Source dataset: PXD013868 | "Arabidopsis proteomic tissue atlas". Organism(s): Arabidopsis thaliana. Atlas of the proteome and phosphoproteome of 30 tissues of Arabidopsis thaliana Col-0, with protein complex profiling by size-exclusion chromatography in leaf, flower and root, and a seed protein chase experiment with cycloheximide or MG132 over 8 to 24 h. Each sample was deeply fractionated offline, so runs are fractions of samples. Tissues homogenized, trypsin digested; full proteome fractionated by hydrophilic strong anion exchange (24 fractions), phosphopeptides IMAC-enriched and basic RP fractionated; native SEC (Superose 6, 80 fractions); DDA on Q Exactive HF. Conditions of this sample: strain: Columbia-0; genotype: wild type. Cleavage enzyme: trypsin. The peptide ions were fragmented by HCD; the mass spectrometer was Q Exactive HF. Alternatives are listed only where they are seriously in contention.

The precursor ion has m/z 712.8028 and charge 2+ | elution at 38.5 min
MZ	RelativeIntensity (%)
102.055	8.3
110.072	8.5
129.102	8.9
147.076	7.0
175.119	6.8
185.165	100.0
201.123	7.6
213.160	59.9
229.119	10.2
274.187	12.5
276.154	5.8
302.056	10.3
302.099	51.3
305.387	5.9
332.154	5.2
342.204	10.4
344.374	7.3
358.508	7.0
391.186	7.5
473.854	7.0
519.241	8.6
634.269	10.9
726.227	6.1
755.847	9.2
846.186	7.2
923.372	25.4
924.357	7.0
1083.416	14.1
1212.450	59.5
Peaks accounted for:
102.055: immonium E
129.102: y1-H2O+
185.165: a2+
201.123: internal VE-CO
213.160: b2+
229.119: internal VE
276.154: y2+
342.204: b3+
391.186: y3+
519.241: y4+
634.269: y5+
923.372: y7+
1083.416: y8+
1212.450: y9+
Top candidate: IVEC[+57.0215]SW[+15.9949]DQDEK, 75% or another sequence or form, 25%
Measured neutral mass: 1423.591 Da